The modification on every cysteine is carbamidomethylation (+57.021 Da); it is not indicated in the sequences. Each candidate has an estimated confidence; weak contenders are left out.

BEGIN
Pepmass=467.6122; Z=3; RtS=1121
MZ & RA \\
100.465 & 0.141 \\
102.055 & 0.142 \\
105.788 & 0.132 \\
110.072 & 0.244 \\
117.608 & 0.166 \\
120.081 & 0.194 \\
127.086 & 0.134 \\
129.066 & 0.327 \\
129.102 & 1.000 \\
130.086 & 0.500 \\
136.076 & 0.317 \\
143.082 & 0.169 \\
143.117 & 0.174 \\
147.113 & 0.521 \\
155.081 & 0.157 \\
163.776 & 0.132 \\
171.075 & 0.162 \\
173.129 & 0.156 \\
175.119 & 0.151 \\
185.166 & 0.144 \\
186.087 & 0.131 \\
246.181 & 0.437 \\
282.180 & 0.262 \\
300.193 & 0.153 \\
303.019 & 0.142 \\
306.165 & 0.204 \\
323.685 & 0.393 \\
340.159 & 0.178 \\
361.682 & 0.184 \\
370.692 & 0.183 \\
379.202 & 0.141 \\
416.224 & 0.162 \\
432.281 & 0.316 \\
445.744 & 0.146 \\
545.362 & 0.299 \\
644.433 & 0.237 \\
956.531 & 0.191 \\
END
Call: KRENTQVISVVK
Estimated probability: 0.99
PTMs: none; Molecular formula: C60H109N19O19; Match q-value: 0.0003; Order taken from the database: K1-Q6
Peak labels:
m/z 147.113: y_1
m/z 246.181: y_2
m/z 173.129: y_3++
m/z 432.281: y_4
m/z 545.362: y_5
m/z 644.433: y_6
m/z 379.202: b_6++
m/z 129.102: y_1-H2O
m/z 130.086: y_1-NH3
m/z 306.165: b_5-H2O++
m/z 370.692: b_6-NH3++
m/z 282.180: VIS-H2O internal
m/z 300.193: VIS internal
m/z 102.055: E immonium

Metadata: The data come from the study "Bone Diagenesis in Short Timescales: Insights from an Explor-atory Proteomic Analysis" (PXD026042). The origin of the sample is Rattus rattus. Digestion: trypsin. Instrument: Q Exactive HF.